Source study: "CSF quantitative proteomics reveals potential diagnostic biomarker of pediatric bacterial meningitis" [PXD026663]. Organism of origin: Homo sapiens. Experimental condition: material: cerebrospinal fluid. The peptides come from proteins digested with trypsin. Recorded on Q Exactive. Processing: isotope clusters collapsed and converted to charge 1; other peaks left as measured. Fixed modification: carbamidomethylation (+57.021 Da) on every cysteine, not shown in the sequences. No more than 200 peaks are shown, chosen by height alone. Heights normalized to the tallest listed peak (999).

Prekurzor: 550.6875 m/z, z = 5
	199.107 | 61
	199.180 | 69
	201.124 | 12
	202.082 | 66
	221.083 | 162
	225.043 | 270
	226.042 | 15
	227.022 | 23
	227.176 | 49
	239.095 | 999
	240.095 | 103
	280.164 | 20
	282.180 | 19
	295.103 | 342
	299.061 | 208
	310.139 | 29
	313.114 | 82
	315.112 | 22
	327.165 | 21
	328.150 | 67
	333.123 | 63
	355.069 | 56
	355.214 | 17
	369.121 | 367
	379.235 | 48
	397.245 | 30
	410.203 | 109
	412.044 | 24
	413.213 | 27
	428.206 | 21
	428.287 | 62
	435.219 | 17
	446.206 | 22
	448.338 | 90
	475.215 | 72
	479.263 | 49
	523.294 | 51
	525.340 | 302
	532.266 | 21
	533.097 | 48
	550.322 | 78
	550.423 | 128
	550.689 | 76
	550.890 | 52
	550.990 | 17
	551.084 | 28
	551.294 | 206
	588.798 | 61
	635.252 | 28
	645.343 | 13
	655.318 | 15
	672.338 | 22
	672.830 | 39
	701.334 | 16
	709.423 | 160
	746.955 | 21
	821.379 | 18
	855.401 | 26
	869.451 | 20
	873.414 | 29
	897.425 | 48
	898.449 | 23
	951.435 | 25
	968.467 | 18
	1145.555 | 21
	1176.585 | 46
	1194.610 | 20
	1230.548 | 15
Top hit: LLEPHCFPLSLVPTEFCPSPPALK
Certainty: highly likely, 90%
Chemical formula: C128H197N29O34S2; Mass error: -0.3 ppm; Share of listed intensity explained: 19%; Source protein: Complement component C7 (C7, P10643); Protein positions: 555-578; Order taken from the database: E3-F7, P8-S10, L11-V12, P13-T14, E15-F16, P18-S19, P21-K24
Annotation: 199.180 -> a2 | 227.176 -> b2 | 355.214 -> y7²⁺ | 428.287 -> y4 | 525.340 -> y5 | 550.689 -> precursor⁵⁺ | 550.890 -> precursor⁵⁺ M+1 | 588.798 -> b10-H2O²⁺ | 645.343 -> b11-H2O²⁺ | 672.338 -> y12²⁺ | 709.423 -> y7 | 869.451 -> y8 | 897.425 -> b7 | 1145.555 -> y10 | 1176.585 -> b10-H2O | 1194.610 -> b10